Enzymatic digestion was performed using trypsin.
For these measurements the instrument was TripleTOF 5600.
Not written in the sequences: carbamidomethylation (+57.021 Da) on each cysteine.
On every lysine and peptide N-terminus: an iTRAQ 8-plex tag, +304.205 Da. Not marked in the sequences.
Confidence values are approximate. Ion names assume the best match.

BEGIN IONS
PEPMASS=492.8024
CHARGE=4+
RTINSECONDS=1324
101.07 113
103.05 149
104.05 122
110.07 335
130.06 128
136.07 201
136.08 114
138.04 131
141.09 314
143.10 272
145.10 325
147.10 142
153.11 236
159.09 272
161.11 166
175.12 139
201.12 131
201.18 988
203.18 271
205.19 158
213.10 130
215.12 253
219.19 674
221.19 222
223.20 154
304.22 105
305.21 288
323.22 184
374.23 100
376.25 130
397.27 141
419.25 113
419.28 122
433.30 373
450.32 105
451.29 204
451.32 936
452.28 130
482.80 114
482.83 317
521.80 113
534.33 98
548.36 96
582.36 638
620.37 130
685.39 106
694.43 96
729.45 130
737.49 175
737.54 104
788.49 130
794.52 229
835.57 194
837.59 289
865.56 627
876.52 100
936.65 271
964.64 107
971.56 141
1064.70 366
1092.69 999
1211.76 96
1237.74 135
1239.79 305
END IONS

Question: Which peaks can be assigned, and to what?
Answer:
y1: 451.32
y2: 582.36
b2: 794.52
b3: 865.56
b3++: 433.30
b4: 964.64
b4++: 482.83
b5: 1092.69
a3: 837.59
a4: 936.65
a5: 1064.70
immonium M: 104.05
whole tag: 305.21

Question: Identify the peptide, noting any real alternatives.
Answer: KGAVQFFMK
Confidence: near certain, 99%

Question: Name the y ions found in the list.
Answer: y1 and y2.